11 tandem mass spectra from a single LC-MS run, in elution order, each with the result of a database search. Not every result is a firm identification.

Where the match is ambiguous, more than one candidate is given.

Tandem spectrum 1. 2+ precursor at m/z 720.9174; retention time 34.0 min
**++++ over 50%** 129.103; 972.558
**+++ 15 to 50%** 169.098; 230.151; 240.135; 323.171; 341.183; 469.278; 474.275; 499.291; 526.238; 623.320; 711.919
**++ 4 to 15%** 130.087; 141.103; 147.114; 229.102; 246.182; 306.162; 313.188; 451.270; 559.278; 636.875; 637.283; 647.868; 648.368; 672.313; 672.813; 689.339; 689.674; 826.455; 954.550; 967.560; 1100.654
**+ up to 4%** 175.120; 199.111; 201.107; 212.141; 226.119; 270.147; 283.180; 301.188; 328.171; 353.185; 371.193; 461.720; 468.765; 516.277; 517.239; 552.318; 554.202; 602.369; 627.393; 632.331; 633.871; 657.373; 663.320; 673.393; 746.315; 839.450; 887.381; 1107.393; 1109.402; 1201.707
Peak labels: 147.114 y1, 246.182 y2, 474.275 y4, 602.369 y5, 972.558 y9, 1100.654 y10, 1201.707 y11, 636.875 y12^2+, 169.098 b2, 240.135 b3, 341.183 b4, 469.278 b5, 967.560 b10, 647.868 b13^2+, 129.103 y1-H2O, 130.087 y1-NH3, 954.550 y9-H2O, 323.171 b4-H2O, 451.270 b5-H2O, 141.103 a2, 212.141 a3, 313.188 a4, 711.919 precursor-H2O^2+, 201.107 internal PM-CO, 229.102 internal PM, 230.151 internal TK, 270.147 internal PAT, 283.180 internal ATK-H2O, 301.188 internal ATK, 328.171 internal PMV, 371.193 internal PATT, 499.291 internal PATTK, 648.368 b13^2+ M+1
Rank 1: PAATKPATTKPMVK
Conf.: secure
Mass error: +2.2 ppm | Protein: Collagen alpha-3(VI) chain (COL6A3, P12111) | Observed mass: 1439.820 Da

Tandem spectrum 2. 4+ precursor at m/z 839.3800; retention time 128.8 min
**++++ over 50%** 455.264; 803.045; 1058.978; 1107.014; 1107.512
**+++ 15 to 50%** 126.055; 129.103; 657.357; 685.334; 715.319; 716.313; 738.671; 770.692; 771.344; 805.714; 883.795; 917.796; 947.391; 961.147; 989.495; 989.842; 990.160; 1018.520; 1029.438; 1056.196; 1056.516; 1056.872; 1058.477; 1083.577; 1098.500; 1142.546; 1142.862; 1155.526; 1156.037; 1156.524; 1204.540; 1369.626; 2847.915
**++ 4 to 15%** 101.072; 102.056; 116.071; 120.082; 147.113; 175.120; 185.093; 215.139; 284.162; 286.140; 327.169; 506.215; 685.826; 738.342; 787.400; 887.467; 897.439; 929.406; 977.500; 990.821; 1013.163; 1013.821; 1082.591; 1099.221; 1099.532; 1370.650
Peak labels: 175.120 y1, 787.400 y7, 1370.650 y12, 685.826 y12^2+, 1058.978 y18^2+, 1107.512 y19^2+, 738.671 y19^3+, 1156.037 y20^2+, 1204.540 y21^2+, 947.391 b10, 1098.500 b21^2+, 1155.526 b22^2+, 284.162 b3-H2O, 929.406 b10-H2O, 286.140 internal LGD, 102.056 imm. E, 120.082 imm. F
Rank 1: STLGDAEASDPPPPYSDFHPNNQ(+0.98)ESTLSHSR
Conf.: outside chance
Also possible: STLGDAEASDPPPPYSDFHPNN(+0.98)QESTLSHSR, outside chance; STLGDAEASDPPPPYSDFHPN(+0.98)NQESTLSHSR, outside chance; STLGDAEASDPPPPYSDFHPNNQESTLSHSR picked at isotope +1, outside chance
Protein: BRISC complex subunit Abraxas 2 (ABRAXAS2, Q15018) | Observed mass: 3353.491 Da

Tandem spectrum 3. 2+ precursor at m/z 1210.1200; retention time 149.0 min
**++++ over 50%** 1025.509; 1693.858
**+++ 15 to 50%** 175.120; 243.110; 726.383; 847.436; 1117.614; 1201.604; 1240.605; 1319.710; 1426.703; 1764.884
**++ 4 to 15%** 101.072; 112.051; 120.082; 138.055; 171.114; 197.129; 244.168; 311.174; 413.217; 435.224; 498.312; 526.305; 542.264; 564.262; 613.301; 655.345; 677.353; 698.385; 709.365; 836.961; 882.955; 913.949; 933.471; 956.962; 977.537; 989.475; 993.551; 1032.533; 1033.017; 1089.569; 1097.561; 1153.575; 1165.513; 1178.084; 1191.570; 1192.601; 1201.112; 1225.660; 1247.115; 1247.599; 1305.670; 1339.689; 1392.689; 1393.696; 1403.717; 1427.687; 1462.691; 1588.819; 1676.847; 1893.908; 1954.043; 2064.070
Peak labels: 435.224 y5, 564.262 y6, 677.353 y7, 1153.575 y12, 1240.605 y13, 1339.689 y14, 1426.703 y15, 1693.858 y18, 847.436 y18^2+, 1764.884 y19, 882.955 y19^2+, 2064.070 y22, 1032.533 y22^2+, 243.110 b3, 413.217 b5, 526.305 b6, 655.345 b7, 726.383 b8, 993.551 b11, 1676.847 y18-NH3, 709.365 b8-NH3, 1305.670 b15-H2O, 1403.717 b16-NH3, 1588.819 b18-NH3, 698.385 a8, 1201.112 precursor-H2O^2+, 1201.604 precursor-NH3^2+, 171.114 internal IG, 101.072 imm. Q
Rank 1: GGQIGLQ(+0.98)APGLSVSGPQGHLESGSGK
Conf.: probable
Mass error: +4.8 ppm | Protein: Neuroblast differentiation-associated protein AHNAK (AHNAK, Q09666) | Observed mass: 2418.225 Da

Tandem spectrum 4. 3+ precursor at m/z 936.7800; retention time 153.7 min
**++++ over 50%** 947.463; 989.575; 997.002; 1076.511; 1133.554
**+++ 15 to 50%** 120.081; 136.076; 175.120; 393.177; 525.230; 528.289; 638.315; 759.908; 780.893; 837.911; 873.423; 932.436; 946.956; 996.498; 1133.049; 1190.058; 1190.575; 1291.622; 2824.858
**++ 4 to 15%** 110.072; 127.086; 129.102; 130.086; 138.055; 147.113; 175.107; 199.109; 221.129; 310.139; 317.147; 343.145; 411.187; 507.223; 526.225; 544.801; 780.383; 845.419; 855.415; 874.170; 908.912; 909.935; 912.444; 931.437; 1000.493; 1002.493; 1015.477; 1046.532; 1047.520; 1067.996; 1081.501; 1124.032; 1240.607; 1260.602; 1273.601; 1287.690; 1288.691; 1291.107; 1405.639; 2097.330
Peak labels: 175.120 y1, 544.801 y11^2+, 780.383 y15^2+, 837.911 y16^2+, 873.423 y17^2+, 946.956 y18^2+, 996.498 y19^2+, 1076.511 y20^2+, 1133.049 y21^2+, 1190.058 y22^2+, 1240.607 y23^2+, 1291.107 y24^2+, 1067.996 y20-NH3^2+, 1124.032 y21-H2O^2+, 310.139 b3-H2O, 411.187 b4-H2O, 525.230 b5-H2O, 638.315 b6-H2O, 199.109 a2, 317.147 internal TTN, 120.081 imm. F, 947.463 y18^2+ M+1, 997.002 y19^2+ M+1, 1133.554 y21^2+ M+1
Rank 1: EPTTNIC(+57.02)VFADEQVDRSPTGSGVTAR picked at isotope +1
Conf.: probable
Protein: Trans-3-hydroxy-L-proline dehydratase (L3HYPDH, Q96EM0) | Observed mass: 2807.318 Da (M+1 peak)

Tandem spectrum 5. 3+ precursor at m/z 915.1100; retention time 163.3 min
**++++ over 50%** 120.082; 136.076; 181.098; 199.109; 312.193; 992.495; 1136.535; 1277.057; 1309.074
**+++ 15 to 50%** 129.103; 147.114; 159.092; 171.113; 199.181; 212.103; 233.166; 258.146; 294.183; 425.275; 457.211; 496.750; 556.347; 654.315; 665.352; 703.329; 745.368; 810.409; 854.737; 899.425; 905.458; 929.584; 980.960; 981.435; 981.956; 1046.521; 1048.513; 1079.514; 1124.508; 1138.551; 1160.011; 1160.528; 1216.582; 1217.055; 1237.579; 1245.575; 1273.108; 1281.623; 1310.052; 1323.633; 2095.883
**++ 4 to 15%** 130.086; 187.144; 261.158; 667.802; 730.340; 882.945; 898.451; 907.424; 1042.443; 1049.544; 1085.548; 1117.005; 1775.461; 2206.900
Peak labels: 147.114 y1, 665.352 y5, 992.495 y8, 496.750 y8^2+, 1079.514 y9, 1136.535 y10, 1237.579 y11, 1124.508 y22^2+, 1160.011 y23^2+, 1216.582 y24^2+, 1273.108 y25^2+, 1323.633 y26^2+, 199.109 b2, 312.193 b3, 425.275 b4, 703.329 b15^2+, 129.103 y1-H2O, 130.086 y1-NH3, 258.146 y2-H2O, 181.098 b2-H2O, 294.183 b3-H2O, 171.113 a2, 233.166 internal FL-CO, 261.158 internal FL, 120.082 imm. F
Rank 1: PTLLANGGHGVEGSDTTGSPTEFLEEK
Conf.: probable
Mass error: +3.5 ppm | Protein: Microtubule-associated protein 4 (MAP4, P27816) | Observed mass: 2742.308 Da

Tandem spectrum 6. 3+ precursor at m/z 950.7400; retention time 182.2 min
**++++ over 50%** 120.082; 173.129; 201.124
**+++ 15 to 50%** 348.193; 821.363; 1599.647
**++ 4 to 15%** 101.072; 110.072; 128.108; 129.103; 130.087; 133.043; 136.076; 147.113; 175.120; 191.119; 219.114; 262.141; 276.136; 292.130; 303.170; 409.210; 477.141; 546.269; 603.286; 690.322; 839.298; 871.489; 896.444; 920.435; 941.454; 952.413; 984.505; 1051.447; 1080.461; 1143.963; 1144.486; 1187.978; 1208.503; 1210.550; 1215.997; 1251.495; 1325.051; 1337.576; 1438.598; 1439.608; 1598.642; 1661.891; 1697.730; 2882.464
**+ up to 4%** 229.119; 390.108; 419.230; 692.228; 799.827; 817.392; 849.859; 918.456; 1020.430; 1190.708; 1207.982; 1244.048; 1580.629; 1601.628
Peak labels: 147.113 y1, 262.141 y2, 409.210 y3, 546.269 y4, 603.286 y5, 690.322 y6, 821.363 y7, 920.435 y8, 1080.461 y9, 1337.576 y11, 1438.598 y12, 1598.642 y13, 799.827 y13^2+, 1697.730 y14, 1020.430 y17^2+, 1143.963 y19^2+, 1215.997 y21^2+, 1325.051 y23^2+, 201.124 b2, 348.193 b3, 419.230 b4, 129.103 y1-H2O, 130.087 y1-NH3, 1580.629 y13-H2O, 173.129 a2, 191.119 internal FA-CO, 219.114 internal FA, 229.119 internal DI, 276.136 internal FAG, 390.108 internal C(+57.02)ND, 477.141 internal SC(+57.02)ND, 101.072 imm. Q, 110.072 imm. H, 120.082 imm. F, 133.043 imm. C(cam), 1439.608 y12 M+1, 1599.647 y13 M+1
Rank 1: TVFAGSSC(+57.02)NDIVC(+57.02)TEQC(+57.02)VMSGHFDK picked at isotope +1
Conf.: probable
Protein: Autophagy-related protein 16-1 (ATG16L1, Q676U5) | Observed mass: 2849.198 Da (M+1 peak)

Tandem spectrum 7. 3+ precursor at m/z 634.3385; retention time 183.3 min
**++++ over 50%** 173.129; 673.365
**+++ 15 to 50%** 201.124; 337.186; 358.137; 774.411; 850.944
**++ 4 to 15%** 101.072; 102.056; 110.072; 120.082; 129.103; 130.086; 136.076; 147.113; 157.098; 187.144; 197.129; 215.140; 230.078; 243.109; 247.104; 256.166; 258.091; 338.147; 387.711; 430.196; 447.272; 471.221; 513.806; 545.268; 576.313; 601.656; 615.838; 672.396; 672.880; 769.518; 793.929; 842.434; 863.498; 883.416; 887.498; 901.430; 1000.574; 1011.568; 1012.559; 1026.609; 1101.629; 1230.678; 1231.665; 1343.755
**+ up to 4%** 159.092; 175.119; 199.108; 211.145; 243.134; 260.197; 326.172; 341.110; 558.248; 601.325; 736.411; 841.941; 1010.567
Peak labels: 147.113 y1, 447.272 y4, 576.313 y5, 673.365 y6, 337.186 y6^2+, 774.411 y7, 387.711 y7^2+, 887.498 y8, 1000.574 y9, 1101.629 y10, 1230.678 y11, 615.838 y11^2+, 1343.755 y12, 736.411 y13^2+, 793.929 y14^2+, 850.944 y15^2+, 201.124 b2, 430.196 b4, 558.248 b5, 901.430 b8, 129.103 y1-H2O, 130.086 y1-NH3, 841.941 y15-H2O^2+, 842.434 y15-NH3^2+, 883.416 b8-H2O, 173.129 a2, 187.144 internal TL-CO, 197.129 internal TL-H2O, 199.108 internal TP, 215.140 internal TL, 230.078 internal NN(+0.98), 243.134 internal IE, 358.137 internal NN(+0.98)Q, 471.221 internal LNN(+0.98)Q, 101.072 imm. Q, 102.056 imm. E
Rank 1: SLNN(+0.98)QIETLLTPEGSRK
Conf.: probable
Also possible: SLN(+0.98)NQIETLLTPEGSRK, outside chance
Too few site-determining ions to place the modification firmly.
Mass error: +1.8 ppm | Protein: Collagen alpha-2(I) chain (COL1A2, P08123) | Observed mass: 1899.994 Da

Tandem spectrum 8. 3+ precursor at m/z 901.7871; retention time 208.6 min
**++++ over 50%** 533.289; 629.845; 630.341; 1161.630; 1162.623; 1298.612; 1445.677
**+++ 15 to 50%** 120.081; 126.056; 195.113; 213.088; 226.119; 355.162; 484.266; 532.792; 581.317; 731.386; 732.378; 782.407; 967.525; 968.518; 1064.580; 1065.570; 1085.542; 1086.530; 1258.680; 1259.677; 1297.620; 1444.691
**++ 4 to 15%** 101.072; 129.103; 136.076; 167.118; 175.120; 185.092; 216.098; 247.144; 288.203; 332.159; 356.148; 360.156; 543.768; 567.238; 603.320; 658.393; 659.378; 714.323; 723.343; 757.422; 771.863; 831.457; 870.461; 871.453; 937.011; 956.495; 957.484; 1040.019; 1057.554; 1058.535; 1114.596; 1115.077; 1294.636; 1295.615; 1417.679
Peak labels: 175.120 y1, 288.203 y2, 658.393 y5, 967.525 y8, 484.266 y8^2+, 1064.580 y9, 532.792 y9^2+, 1161.630 y10, 581.317 y10^2+, 1258.680 y11, 629.845 y11^2+, 603.320 b5, 731.386 b6, 957.484 b8, 1086.530 b9, 543.768 b9^2+, 1298.612 b11, 1445.677 b12, 723.343 b12^2+, 771.863 b13^2+, 1058.535 a9, 1417.679 a12, 167.118 internal PP-CO, 185.092 internal PD-CO, 195.113 internal PP, 213.088 internal PD, 226.119 internal QP, 355.162 internal QPQ(+0.98), 356.148 internal PQ(+0.98)E, 360.156 internal PDF, 101.072 imm. Q, 120.081 imm. F, 630.341 y11^2+ M+1, 1162.623 y10 M+1, 1259.677 y11 M+1
Rank 1: VREAFQPQ(+0.98)EPDFPPPPPDLEQLR
Conf.: probable
Also possible: VREAFQ(+0.98)PQEPDFPPPPPDLEQLR, outside chance
Too few site-determining ions to place the modification firmly.
Mass error: +2.0 ppm | Protein: Vinculin (VCL, P18206) | Observed mass: 2702.339 Da

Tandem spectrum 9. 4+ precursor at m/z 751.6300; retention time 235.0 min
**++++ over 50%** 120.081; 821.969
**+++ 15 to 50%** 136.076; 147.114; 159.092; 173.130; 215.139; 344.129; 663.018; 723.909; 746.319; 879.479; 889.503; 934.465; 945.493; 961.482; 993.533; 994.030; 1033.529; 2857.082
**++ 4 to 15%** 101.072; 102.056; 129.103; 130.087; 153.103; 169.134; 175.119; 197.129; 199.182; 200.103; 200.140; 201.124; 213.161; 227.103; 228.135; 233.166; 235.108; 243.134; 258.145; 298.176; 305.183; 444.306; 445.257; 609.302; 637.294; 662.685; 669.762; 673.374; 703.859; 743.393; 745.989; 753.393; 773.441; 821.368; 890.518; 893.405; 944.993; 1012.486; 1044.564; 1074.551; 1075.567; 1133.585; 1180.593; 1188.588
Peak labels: 175.119 y1, 444.306 y3, 673.374 y11^2+, 723.909 y12^2+, 773.441 y13^2+, 821.969 y14^2+, 879.479 y15^2+, 944.993 y16^2+, 993.533 y17^2+, 662.685 y17^3+, 1188.588 y21^2+, 243.134 b2, 609.302 b6-H2O, 102.056 a1, 215.139 a2, 298.176 internal PVT, 344.129 internal PMD, 101.072 imm. Q, 120.081 imm. F, 663.018 y17^3+ M+1, 945.493 y16^2+ M+1, 994.030 y17^2+ M+1
Rank 1: ELAQNASSDTPMDPVTFIQTLPSDLRR picked at isotope +1
Conf.: probable
Protein: E3 ubiquitin-protein ligase HUWE1 (HUWE1, Q7Z6Z7) | Observed mass: 3002.491 Da (M+1 peak)

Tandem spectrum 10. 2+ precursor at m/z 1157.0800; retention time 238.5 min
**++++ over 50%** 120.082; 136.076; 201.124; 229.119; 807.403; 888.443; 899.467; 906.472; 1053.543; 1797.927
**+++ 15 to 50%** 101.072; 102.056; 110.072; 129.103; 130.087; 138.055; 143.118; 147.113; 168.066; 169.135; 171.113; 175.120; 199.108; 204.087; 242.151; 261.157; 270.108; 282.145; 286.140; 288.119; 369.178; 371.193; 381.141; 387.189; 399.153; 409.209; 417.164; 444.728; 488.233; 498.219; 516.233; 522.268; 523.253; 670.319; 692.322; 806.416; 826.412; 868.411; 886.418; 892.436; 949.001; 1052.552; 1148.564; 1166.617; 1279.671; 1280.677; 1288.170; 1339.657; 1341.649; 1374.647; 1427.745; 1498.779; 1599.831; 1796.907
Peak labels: 147.113 y1, 409.209 y3, 523.253 y4, 807.403 y7, 906.472 y8, 1053.543 y9, 1166.617 y10, 1280.677 y11, 1427.745 y12, 1498.779 y13, 1599.831 y14, 1797.927 y16, 899.467 y16^2+, 229.119 b2, 286.140 b3, 387.189 b4, 516.233 b5, 886.418 b9, 129.103 y1-H2O, 130.087 y1-NH3, 369.178 b4-H2O, 498.219 b5-H2O, 868.411 b9-H2O, 201.124 a2, 1148.564 precursor-NH3^2+, 171.113 internal PT-CO, 199.108 internal PT, 270.108 internal EGT-H2O, 288.119 internal EGT, 371.193 internal PTTA, 417.164 internal EGTE, 102.056 imm. E, 120.082 imm. F
Rank 1: VEGTEPTTAFNLFVGNLNFN(+0.98)K
Conf.: favoured
Also possible: VEGTEPTTAFNLFVGN(+0.98)LNFNK, outside chance; VEGTEPTTAFNLFVGNLN(+0.98)FNK, outside chance
Too few site-determining ions to place the modification firmly.
Protein: Nucleolin (NCL, P19338) | Observed mass: 2312.145 Da

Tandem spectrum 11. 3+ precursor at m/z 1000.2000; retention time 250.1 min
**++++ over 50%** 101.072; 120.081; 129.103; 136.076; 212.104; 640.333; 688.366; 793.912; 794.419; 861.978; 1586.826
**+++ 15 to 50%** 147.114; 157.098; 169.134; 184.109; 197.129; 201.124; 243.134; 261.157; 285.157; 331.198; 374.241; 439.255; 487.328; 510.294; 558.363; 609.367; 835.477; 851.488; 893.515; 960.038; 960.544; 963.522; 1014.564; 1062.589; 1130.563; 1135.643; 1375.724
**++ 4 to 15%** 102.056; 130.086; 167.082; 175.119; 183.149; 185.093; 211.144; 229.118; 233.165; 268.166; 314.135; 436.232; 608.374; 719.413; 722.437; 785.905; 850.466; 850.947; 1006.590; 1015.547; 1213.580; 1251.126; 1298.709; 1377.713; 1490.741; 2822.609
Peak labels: 147.114 y1, 261.157 y2, 374.241 y3, 487.328 y4, 558.363 y5, 835.477 y7, 963.522 y8, 1062.589 y9, 1375.724 y12, 688.366 y12^2+, 1586.826 y14, 793.912 y14^2+, 850.466 y15^2+, 157.098 b2, 285.157 b3, 608.374 b6, 893.515 b9, 1006.590 b10, 1135.643 b11, 1298.709 b12, 130.086 y1-NH3, 129.103 a2, 167.082 internal PS-H2O, 183.149 internal PL-CO, 184.109 internal PN-CO, 185.093 internal PS, 201.124 internal LD-CO, 211.144 internal PL, 212.104 internal PN, 229.118 internal LD, 243.134 internal LE, 314.135 internal PSE, 439.255 internal PLLD, 510.294 internal PLLDA, 609.367 internal PLLDAV, 101.072 imm. Q, 102.056 imm. E, 136.076 imm. Y, 794.419 y14^2+ M+1
Rank 1: GVQPLLDAVLEYLPNPSEVQNYAILNK picked at isotope +1
Conf.: probable
Also possible: GVQPLLDAVLEYLPN(+0.98)PSEVQNYAILNK, outside chance
Deamidation and a 13C precursor both add about 1 Da.
Protein: Elongation factor G, mitochondrial (GFM1, Q96RP9) | Observed mass: 2997.578 Da (M+1 peak)

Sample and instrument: organism=Homo sapiens. Conditions of this sample: material: cells; extract: HLA class I bound peptides (immunoprecipitation); fraction: SCX fraction 2. The fragmentation method was HCD.